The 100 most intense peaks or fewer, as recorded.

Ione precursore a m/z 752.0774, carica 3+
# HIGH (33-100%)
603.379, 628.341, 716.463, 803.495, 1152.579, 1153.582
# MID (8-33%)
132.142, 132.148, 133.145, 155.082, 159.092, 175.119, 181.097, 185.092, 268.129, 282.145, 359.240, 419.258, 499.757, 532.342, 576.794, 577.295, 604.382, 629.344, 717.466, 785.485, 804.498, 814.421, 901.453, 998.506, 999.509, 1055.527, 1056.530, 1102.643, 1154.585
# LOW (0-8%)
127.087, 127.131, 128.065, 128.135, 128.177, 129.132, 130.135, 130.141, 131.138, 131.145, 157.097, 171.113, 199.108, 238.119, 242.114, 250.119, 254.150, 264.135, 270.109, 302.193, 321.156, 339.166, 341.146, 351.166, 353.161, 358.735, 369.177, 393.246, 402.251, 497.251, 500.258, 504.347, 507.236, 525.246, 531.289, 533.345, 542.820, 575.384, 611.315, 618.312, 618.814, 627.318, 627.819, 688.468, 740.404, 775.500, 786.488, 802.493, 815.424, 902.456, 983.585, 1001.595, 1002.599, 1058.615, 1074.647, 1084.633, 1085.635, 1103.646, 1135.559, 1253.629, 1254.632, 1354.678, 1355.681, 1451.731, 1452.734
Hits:
  (tmtpro)-NLAISPTTPGPSWPGDALR - 0.99
Mods: a TMTpro tag on the N-terminus; Elemental formula: C95[13C]7H161N25[15N]2O30; Share of listed intensity explained: 91%; Bond coverage: 16 of 18; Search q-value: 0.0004; Protein match: Neurochondrin (Ncdn, Q9Z0E0); Protein positions: 444-462; Protein's organism: Mus musculus; Termini: one end was not made by the enzyme; Order taken from the database: G15-D16, A17-L18
Peak identities:
m/z 127.087: internal-PG-CO
m/z 127.131: tag reporter
m/z 128.135: tag reporter
m/z 129.132: tag reporter
m/z 130.135: tag reporter
m/z 130.141: tag reporter
m/z 131.138: tag reporter
m/z 131.145: tag reporter
m/z 132.142: tag reporter
m/z 132.148: tag reporter
m/z 133.145: tag reporter
m/z 155.082: internal-PG
m/z 157.097: internal-SP-CO
m/z 159.092: Imm-W
m/z 171.113: internal-PT-CO
m/z 175.119: y1
m/z 181.097: internal-PT-H2O
m/z 185.092: internal-SP
m/z 199.108: internal-PT
m/z 242.114: internal-GPS
m/z 270.109: internal-PGD
m/z 339.166: internal-PGPS
m/z 341.146: internal-PGDA
m/z 359.240: y3
m/z 419.258: b1
m/z 499.757: y9++
m/z 500.258: y9++ isotope
m/z 504.347: a2
m/z 525.246: internal-PGPSW
m/z 531.289: y5
m/z 532.342: b2
m/z 533.345: b2 isotope
m/z 575.384: a3
m/z 576.794: y11++
m/z 577.295: y11++ isotope
m/z 603.379: b3
m/z 604.382: b3 isotope
m/z 611.315: y6-NH3
m/z 618.312: y12-H2O++
m/z 618.814: y12-H2O++ isotope
m/z 627.318: y12++
m/z 627.819: y12++ isotope
m/z 628.341: y6
m/z 629.344: y6 isotope
m/z 688.468: a4
m/z 716.463: b4
m/z 717.466: b4 isotope
m/z 775.500: a5
m/z 785.485: b5-H2O
m/z 786.488: b5-H2O isotope
m/z 803.495: b5
m/z 804.498: b5 isotope
m/z 814.421: y7
m/z 815.424: y7 isotope
m/z 901.453: y8
m/z 902.456: y8 isotope
m/z 983.585: b7-H2O
m/z 998.506: y9
m/z 999.509: y9 isotope
m/z 1001.595: b7
m/z 1002.599: b7 isotope
m/z 1055.527: y10
m/z 1056.530: y10 isotope
m/z 1074.647: a8
m/z 1084.633: b8-H2O
m/z 1085.635: b8-H2O isotope
m/z 1102.643: b8
m/z 1103.646: b8 isotope
m/z 1135.559: y11-NH3
m/z 1152.579: y11
m/z 1153.582: y11 isotope
m/z 1154.585: y11 2nd isotope
m/z 1253.629: y12
m/z 1254.632: y12 isotope
m/z 1354.678: y13
m/z 1355.681: y13 isotope
m/z 1451.731: y14
m/z 1452.734: y14 isotope

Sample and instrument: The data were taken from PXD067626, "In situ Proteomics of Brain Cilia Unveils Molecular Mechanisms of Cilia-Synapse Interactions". In terms of species, the sample is from Mus musculus. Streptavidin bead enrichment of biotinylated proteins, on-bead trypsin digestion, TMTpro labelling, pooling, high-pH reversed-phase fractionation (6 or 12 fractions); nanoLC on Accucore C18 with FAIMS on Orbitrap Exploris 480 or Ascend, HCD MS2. Recorded for this sample: extract: streptavidin-enriched biotinylated proteins; fraction: fraction 9. Peptides were generated by digestion with trypsin. Acquired with HCD fragmentation.